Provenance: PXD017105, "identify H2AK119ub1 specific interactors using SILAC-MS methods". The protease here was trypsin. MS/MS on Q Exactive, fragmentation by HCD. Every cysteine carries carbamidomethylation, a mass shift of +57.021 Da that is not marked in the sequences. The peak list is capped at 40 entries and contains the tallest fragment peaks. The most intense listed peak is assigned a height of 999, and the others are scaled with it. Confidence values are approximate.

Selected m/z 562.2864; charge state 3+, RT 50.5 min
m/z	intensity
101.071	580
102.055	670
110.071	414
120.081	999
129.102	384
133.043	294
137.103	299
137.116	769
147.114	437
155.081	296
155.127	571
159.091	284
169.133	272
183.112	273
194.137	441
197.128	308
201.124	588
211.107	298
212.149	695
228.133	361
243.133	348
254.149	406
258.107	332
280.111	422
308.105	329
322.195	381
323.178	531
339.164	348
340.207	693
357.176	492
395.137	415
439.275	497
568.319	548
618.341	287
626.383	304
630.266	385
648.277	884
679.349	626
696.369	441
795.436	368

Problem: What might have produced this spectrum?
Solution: {"CFSPGVIEVQEVQGK(+8)": "99%"}

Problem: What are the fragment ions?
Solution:
101.071,Imm-Q
102.055,Imm-E
120.081,Imm-F
133.043,a1
137.116,y1-H2O
155.081,int PG
155.127,y1
194.137,y2-H2O
212.149,y2
228.133,int VQ
243.133,int IE
254.149,int PGV
258.107,int QE
280.111,a2
308.105,b2
322.195,y3-H2O
323.178,y3-NH3
339.164,int EVQ-H2O
340.207,y3
357.176,int EVQ
395.137,b3
439.275,y4
568.319,y5
630.266,b6-H2O
648.277,b6
679.349,y6-NH3
696.369,y6
795.436,y7